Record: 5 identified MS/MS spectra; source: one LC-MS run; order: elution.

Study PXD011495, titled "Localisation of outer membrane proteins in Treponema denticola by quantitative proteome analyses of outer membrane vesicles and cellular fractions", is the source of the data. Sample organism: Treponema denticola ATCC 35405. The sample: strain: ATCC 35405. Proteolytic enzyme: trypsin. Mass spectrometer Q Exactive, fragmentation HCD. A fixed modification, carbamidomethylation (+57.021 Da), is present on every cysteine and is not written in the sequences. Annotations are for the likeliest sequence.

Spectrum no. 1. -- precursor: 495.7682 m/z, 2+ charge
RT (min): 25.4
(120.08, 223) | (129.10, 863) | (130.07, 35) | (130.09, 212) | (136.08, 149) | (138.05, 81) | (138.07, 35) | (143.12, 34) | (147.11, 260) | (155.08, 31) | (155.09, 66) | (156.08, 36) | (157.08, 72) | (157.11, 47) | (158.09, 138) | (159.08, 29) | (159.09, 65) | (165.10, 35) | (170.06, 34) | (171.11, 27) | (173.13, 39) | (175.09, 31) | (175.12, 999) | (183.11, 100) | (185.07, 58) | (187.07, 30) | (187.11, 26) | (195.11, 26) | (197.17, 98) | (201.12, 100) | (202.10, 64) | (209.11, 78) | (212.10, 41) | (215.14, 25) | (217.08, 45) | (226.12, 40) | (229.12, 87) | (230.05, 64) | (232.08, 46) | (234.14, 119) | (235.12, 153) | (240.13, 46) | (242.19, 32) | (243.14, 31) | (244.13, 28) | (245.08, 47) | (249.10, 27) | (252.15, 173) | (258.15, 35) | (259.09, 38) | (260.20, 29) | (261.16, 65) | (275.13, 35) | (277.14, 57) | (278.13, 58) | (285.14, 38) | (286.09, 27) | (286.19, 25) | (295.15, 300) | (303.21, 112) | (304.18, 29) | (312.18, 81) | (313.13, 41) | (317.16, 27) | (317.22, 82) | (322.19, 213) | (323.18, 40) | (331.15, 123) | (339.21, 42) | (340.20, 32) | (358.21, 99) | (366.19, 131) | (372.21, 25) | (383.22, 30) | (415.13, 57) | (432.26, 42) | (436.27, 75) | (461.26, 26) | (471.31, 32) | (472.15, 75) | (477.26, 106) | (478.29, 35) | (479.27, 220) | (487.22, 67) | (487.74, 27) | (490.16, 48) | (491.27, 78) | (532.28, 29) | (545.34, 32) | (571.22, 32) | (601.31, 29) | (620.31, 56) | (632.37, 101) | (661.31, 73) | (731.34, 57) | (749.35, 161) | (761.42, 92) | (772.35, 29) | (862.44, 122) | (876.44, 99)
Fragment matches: 175.12: y1 +R, 303.21: y2 +K, 432.26: y3 +E, 545.34: y4 +L, 632.37: y5 +S, 761.42: y6 +E, 876.44: y7 +D, 229.12: b2 +LD, 157.11: y1-H2O, 158.09: y1-NH3, 286.19: y2-NH3, 372.21: y6-H2O(2+), 201.12: a2
Call: LDESLEKR selected as M+1
Probability correct: 99%
Close rivals: none
Modifications: none
From protein: Peptidase, M16 family (TDE_1865, Q73LJ7)
Protein's organism: Treponema denticola
Order not shown by the fragments: none

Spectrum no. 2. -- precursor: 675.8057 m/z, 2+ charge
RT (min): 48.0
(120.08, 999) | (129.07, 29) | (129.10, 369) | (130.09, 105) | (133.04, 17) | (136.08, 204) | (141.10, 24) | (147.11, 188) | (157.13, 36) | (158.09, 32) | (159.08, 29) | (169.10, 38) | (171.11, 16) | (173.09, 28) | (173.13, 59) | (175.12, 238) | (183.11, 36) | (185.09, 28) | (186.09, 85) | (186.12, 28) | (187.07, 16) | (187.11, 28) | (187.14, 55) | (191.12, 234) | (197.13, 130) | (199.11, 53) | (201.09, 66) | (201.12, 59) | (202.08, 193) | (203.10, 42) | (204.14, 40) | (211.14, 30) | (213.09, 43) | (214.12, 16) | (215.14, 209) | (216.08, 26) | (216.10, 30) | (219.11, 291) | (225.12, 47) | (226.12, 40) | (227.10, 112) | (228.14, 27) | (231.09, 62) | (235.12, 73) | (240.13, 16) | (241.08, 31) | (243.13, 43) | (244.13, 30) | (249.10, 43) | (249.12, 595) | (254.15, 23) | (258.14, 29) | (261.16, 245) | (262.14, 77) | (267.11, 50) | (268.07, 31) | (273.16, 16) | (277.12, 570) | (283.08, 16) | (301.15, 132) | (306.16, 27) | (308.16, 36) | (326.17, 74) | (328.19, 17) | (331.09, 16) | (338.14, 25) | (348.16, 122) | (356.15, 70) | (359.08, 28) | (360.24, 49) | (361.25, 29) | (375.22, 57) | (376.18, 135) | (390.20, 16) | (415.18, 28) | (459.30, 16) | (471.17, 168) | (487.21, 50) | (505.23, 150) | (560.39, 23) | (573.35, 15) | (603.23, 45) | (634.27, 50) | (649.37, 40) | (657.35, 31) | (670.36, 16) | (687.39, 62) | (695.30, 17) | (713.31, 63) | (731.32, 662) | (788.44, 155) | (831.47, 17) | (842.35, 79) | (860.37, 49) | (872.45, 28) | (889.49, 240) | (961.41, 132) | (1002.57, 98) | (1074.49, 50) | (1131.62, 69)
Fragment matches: 147.11: y1 +K, 204.14: y2 +G, 261.16: y3 +G, 376.18: y4 +N(+0.98), 505.23: y5 +E, 634.27: y6 +E, 731.32: y7 +P, 860.37: y8 +E, 961.41: y9 +T, 1074.49: y10 +I, 277.12: b2 +FE, 390.20: b3 +I, 129.10: y1-H2O, 130.09: y1-NH3, 186.12: y2-H2O, 187.11: y2-NH3, 244.13: y3-NH3, 487.21: y5-H2O, 713.31: y7-H2O, 842.35: y8-H2O, 249.12: a2, 187.14: internal-IT-CO, 197.13: internal-IT-H2O, 199.11: internal-EP-CO, 215.14: internal-IT, 225.12: internal-EI-H2O, 227.10: internal-EP, 243.13: internal-EI, 338.14: internal-EPE-H2O, 356.15: internal-EPE, 471.17: internal-PEEN(+0.98), 120.08: immonium F
Call: FEITEPEEN(+0.98)GGK
Probability correct: 98%
Close rivals: none
Modifications: deamidation on N9
Mass error: -1.4 ppm
From protein: OmpA family protein (TDE_2028, Q73L37)
Protein's organism: Treponema denticola
Order not shown by the fragments: F1-E2

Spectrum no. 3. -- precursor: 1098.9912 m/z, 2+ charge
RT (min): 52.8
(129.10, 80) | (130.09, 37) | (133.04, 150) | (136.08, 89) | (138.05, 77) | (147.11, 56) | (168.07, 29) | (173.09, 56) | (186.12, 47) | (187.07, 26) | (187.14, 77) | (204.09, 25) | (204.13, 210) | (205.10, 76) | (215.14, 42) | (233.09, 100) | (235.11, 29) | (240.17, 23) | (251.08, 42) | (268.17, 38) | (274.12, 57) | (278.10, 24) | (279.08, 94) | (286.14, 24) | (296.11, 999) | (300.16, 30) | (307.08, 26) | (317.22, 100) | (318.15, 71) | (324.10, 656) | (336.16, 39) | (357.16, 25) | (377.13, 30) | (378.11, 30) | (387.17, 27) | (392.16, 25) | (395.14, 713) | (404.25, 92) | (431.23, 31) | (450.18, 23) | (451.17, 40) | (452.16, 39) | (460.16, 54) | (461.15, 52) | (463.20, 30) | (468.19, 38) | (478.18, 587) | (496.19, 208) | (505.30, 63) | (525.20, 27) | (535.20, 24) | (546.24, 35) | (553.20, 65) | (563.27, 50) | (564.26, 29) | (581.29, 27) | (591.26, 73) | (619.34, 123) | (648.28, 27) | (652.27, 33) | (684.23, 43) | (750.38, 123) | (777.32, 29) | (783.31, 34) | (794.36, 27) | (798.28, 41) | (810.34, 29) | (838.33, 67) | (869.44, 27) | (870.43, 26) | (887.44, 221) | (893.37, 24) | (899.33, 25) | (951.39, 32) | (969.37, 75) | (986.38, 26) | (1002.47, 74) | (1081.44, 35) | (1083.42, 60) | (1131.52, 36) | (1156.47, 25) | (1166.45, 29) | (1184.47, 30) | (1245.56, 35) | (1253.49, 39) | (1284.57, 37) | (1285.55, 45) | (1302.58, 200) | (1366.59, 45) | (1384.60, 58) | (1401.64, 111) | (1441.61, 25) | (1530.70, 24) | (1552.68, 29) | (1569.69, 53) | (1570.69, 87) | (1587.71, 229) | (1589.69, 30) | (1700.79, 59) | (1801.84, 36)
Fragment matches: 147.11: y1 +K, 204.13: y2 +G, 317.22: y3 +L, 404.25: y4 +S, 505.30: y5 +T, 619.34: y6 +N, 750.38: y7 +M, 887.44: y8 +H, 1002.47: y9 +D, 1131.52: y10 +E, 1245.56: y11 +N, 1302.58: y12 +G, 1401.64: y13 +V, 1587.71: y15 +GE, 794.36: y15(2+), 1700.79: y16 +I, 1801.84: y17 +T, 324.10: b2 +CY, 395.14: b3 +A, 496.19: b4 +T, 129.10: y1-H2O, 130.09: y1-NH3, 186.12: y2-H2O, 869.44: y8-H2O, 1284.57: y12-H2O, 1285.55: y12-NH3, 1569.69: y15-H2O, 1570.69: y15-NH3, 377.13: b3-H2O, 478.18: b4-H2O, 591.26: b5-H2O, 648.28: b6-H2O, 777.32: b7-H2O, 133.04: a1, 296.11: a2, 468.19: a4, 173.09: internal-AT, 187.07: internal-GE, 187.14: internal-TI-CO, 215.14: internal-TI, 235.11: internal-YA, 286.14: internal-GEV, 300.16: internal-IGE, 318.15: internal-YAT-H2O, 336.16: internal-YAT, 136.08: immonium Y
Call: CYATIGEVGNEDHMNTSLGK selected as M+1
Probability correct: 99%
Close rivals: none
Modifications: only the fixed ones
From protein: Large ribosomal subunit protein uL2 (rplB, Q73PM9)
Protein's organism: Treponema denticola
Order not shown by the fragments: C1-Y2, G6-E7

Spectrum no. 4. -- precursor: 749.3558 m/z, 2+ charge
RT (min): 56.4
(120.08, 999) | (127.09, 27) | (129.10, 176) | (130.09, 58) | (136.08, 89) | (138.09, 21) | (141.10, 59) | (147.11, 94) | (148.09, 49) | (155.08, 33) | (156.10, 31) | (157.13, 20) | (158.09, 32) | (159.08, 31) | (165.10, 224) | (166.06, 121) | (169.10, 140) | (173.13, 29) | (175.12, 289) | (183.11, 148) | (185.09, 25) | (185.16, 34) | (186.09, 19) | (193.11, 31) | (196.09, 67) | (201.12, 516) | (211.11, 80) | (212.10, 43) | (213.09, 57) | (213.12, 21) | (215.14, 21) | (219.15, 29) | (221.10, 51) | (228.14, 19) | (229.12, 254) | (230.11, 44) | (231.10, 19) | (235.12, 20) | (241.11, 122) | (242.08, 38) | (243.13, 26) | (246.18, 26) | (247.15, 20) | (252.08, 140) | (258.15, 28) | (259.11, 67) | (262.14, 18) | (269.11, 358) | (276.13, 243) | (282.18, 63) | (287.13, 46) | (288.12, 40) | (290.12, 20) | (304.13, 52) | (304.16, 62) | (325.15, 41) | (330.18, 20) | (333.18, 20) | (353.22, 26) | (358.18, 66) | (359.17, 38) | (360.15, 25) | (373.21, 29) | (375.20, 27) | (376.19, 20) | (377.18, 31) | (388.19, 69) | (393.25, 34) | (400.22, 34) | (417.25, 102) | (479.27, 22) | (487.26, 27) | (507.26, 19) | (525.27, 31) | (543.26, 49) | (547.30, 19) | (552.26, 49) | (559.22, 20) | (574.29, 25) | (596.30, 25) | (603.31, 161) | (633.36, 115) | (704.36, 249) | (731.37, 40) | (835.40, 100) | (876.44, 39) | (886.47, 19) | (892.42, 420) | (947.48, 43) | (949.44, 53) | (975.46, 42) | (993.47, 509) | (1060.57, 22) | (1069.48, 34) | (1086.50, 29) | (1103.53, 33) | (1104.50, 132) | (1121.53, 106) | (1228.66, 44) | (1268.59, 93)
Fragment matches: 175.12: y1 +R, 304.16: y2 +E, 417.25: y3 +I, 603.31: y5 +GE, 704.36: y6 +T, 835.40: y7 +M, 892.42: y8 +G, 993.47: y9 +T, 1121.53: y10 +Q, 1268.59: y11 +F, 229.12: b2 +EV, 158.09: y1-NH3, 287.13: y2-NH3, 400.22: y3-NH3, 975.46: y9-H2O, 1104.50: y10-NH3, 552.26: y10-H2O(2+), 211.11: b2-H2O, 358.18: b3-H2O, 201.12: a2, 159.08: internal-TG, 212.10: internal-QT-H2O, 215.14: internal-EI-CO, 219.15: internal-VF-CO, 230.11: internal-QT, 243.13: internal-EI, 247.15: internal-VF, 276.13: internal-FQ, 288.12: internal-TGE, 290.12: internal-TGM, 359.17: internal-FQT-H2O, 375.20: internal-VFQ, 377.18: internal-FQT, 120.08: immonium F
Call: EVFQTGMTGEIER selected as M+1
Probability correct: 99%
Close rivals: none
Modifications: none
From protein: Precorrin-3B C17-methyltransferase (cobJ, Q73Q21)
Protein's organism: Treponema denticola
Order not shown by the fragments: E1-V2, G9-E10

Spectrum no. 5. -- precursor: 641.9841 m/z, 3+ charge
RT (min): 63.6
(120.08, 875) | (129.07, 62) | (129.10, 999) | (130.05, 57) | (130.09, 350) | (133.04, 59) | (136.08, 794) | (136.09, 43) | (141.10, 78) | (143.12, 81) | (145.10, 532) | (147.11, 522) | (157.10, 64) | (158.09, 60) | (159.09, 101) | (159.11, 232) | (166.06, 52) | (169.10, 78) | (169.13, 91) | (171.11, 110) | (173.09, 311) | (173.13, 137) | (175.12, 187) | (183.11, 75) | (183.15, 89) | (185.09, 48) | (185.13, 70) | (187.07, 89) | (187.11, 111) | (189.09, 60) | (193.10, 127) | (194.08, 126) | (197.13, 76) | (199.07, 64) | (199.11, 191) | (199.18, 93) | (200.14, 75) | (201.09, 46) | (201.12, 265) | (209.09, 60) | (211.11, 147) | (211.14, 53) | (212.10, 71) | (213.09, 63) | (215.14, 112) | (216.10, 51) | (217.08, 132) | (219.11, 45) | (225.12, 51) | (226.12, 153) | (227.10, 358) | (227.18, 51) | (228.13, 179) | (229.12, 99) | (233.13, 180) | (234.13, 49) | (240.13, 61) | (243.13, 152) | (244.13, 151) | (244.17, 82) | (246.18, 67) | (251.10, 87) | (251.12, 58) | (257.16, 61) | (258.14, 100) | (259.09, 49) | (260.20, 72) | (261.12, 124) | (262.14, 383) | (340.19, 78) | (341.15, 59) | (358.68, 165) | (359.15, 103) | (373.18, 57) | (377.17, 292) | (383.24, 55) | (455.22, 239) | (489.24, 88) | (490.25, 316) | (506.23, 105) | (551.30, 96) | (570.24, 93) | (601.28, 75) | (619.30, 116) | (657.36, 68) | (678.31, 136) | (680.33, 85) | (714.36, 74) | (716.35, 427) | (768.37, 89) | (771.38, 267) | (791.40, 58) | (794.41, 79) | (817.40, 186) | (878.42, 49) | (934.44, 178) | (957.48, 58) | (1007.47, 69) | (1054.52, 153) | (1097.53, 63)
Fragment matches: 147.11: y1 +K, 262.14: y2 +D, 377.17: y3 +N(+0.98), 189.09: y3(2+), 490.25: y4 +L, 619.30: y5 +E, 716.35: y6 +P, 358.68: y6(2+), 817.40: y7 +T, 173.09: b2 +TA, 678.31: b6, 791.40: b7 +I, 878.42: b8 +S, 1007.47: b9 +E, 129.10: y1-H2O, 130.09: y1-NH3, 244.13: y2-H2O, 359.15: y3-H2O, 601.28: y5-H2O, 145.10: a2, 340.19: internal-PEL, 455.22: internal-PELN(+0.98), 506.23: internal-FDKD, 570.24: internal-PELN(+0.98)D, 120.08: immonium F
Call: TAFDKDISEVTPELN(+0.98)DK selected as M+1
Probability correct: 90%
Close rivals: none
Modifications: deamidation on N15
From protein: Elongation factor Ts (tsf, P61339)
Protein's organism: Treponema denticola
Order not shown by the fragments: T1-A2, F3-D6